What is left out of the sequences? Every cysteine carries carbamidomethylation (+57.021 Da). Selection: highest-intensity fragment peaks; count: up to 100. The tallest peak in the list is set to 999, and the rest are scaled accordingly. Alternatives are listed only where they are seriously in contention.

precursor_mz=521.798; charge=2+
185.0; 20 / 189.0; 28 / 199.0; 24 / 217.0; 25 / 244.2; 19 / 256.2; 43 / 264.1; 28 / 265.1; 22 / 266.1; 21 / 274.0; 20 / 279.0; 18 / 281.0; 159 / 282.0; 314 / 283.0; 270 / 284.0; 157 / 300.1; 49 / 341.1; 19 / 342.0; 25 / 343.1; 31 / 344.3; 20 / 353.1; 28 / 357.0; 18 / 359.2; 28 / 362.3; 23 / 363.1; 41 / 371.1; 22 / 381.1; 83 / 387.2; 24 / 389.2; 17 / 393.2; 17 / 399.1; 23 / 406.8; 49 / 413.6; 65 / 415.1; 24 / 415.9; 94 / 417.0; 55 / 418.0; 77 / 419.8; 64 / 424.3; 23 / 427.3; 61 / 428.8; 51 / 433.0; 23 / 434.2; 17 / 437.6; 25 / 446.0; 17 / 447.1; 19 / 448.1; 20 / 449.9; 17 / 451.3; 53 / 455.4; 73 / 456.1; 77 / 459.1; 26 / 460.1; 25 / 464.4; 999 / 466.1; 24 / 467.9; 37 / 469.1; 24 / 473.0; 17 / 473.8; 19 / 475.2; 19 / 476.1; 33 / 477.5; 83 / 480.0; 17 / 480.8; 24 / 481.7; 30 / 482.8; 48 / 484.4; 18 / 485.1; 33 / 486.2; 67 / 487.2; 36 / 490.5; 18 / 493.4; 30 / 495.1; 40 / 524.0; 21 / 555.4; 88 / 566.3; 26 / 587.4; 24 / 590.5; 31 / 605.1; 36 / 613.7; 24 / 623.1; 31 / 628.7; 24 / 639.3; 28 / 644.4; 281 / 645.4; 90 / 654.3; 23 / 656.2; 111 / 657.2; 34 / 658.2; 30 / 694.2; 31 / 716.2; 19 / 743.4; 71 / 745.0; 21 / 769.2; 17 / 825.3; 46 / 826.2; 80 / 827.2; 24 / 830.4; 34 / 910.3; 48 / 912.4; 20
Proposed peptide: DPSVGAGKLKA
Probability correct: 99%
Calculated mass: 1041.5819 Da; Matched intensity: 42%; Bond coverage: 7 of 10; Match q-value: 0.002; Protein's organism: Schizosaccharomyces pombe; Order not shown by the fragments: A6-L9
Fragment annotation: y6 (587.4), y7 (644.4), y8 (743.4), y9 (830.4), y9²⁺ (415.9), y10²⁺ (464.4), b3 (300.1), b4 (399.1), b5 (456.1), b9 (825.3), b10²⁺ (477.5), b3-H2O (282.0), b4-H2O (381.1), b7-H2O (566.3), a4 (371.1), y7 isotope (645.4)

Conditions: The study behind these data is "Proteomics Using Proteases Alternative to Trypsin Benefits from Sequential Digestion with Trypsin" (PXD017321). The material is from Schizosaccharomyces pombe OY26. Experimental condition: strain: oy26; material: whole cell lysate; extract: in-gel digest with AspN. Peptides were produced with Asp-N as the protease. Instrument: LTQ Orbitrap Elite, CID. Expect fragment mass errors of up to 0.5 m/z.